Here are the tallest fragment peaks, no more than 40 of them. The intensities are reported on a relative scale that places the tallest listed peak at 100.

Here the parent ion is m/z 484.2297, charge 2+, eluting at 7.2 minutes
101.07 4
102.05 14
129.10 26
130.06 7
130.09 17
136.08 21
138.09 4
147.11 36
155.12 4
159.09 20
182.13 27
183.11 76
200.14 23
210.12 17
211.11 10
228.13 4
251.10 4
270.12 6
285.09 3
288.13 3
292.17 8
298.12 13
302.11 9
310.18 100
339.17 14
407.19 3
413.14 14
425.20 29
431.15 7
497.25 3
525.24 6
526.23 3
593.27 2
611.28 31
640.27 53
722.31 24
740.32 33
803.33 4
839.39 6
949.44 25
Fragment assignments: 147.11 (y1 +K) | 310.18 (y2 +Y) | 425.20 (y3 +D) | 611.28 (y4 +W) | 740.32 (y5 +E) | 839.39 (y6 +V) | 228.13 (b2 +QV) | 129.10 (y1-18) | 130.09 (y1-17) | 292.17 (y2-18) | 407.19 (y3-18) | 593.27 (y4-18) | 722.31 (y5-18) | 210.12 (b2-18) | 211.11 (b2-17) | 339.17 (b3-18) | 525.24 (b4-18) | 526.23 (b4-17) | 640.27 (b5-18) | 803.33 (b6-18) | 101.07 (a1) | 200.14 (a2) | 302.11 (int. WD) | 413.14 (int. EWD-18) | 431.15 (int. EWD) | 102.05 (immonium E) | 136.08 (immonium Y) | 159.09 (immonium W)
Proposed sequence: QVEWDYK
Confidence: firm, 99%
Mods: none; Molecular formula: C45H62N10O14; Explained intensity: 76%; Cleavages seen: 6 of 6; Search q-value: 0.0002; Precursor neutral mass: 966.445 Da; Order not shown by the fragments: none

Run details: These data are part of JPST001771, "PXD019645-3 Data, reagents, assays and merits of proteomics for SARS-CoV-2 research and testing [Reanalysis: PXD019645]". Sample conditions: material: cells. Digestion of the proteins employed trypsin. The instrument in this experiment was Orbitrap Fusion Lumos.